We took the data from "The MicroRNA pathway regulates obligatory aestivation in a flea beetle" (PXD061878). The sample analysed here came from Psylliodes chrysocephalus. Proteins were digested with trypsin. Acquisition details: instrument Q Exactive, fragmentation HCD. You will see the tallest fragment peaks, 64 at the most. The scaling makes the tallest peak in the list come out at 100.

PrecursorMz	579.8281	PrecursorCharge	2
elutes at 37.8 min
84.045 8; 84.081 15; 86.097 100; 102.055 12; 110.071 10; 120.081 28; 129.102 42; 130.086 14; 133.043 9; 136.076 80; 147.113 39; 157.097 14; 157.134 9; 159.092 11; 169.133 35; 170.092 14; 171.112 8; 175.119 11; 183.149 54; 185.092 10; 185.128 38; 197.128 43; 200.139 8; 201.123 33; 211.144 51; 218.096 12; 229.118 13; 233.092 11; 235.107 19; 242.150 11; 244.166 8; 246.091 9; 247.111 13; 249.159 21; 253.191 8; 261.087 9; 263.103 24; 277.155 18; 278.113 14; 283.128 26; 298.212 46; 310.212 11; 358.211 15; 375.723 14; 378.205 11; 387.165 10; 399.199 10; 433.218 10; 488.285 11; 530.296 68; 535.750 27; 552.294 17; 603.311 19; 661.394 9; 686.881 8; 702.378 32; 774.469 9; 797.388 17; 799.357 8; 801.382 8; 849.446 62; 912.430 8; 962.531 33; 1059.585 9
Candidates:
#1 VPLFVDQNVK | 99%
Modifications: none
Formula: C54H87N13O15
Mass error: -2.4 ppm
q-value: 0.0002
Source protein: Glycoside hydrolase family 31 (PSYICH_LOCUS4516, A0A9P0CPN3)
Organism: Psylliodes chrysocephalus
Observed mass: 1157.642 Da
Order not shown by the fragments: Q7-V9
Matched peaks:
84.045  immonium Q-NH3
84.081  immonium K-NH3
86.097  immonium L/I
120.081  immonium F
129.102  y1-H2O
130.086  y1-NH3
147.113  y1
169.133  a2
197.128  b2
310.212  b3
358.211  PLF internal
488.285  y4
530.296  y9++
603.311  y5
702.378  y6
849.446  y7
962.531  y8
1059.585  y9